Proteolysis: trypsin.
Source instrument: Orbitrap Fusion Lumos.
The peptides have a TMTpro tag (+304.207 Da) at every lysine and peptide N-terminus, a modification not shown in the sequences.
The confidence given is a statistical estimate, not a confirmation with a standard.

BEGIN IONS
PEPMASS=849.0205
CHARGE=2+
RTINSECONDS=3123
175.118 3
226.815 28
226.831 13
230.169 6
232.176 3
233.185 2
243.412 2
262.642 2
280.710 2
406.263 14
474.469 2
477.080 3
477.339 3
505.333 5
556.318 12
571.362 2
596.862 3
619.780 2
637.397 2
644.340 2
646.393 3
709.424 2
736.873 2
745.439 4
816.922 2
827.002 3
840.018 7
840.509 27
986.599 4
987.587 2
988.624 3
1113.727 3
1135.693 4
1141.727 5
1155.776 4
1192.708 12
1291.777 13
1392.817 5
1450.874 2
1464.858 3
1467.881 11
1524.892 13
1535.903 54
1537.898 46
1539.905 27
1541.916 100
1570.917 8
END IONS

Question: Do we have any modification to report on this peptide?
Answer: No, there is none to report.

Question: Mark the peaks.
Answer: 175.118 (y1), 556.318 (y6), 988.624 (y7), 1135.693 (y8), 1192.708 (y9), 596.862 (y9++), 1291.777 (y10), 646.393 (y10++), 406.263 (b1), 505.333 (b2), 709.424 (b4), 1141.727 (b5), 571.362 (b5++), 477.339 (a2), 1113.727 (a5), 840.018 (parent-H2O++), 840.509 (parent-NH3++), 637.397 (int. GFK)

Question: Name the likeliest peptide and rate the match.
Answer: TVGFKPAGGVR
How sure: 99%
Not ruled out: none close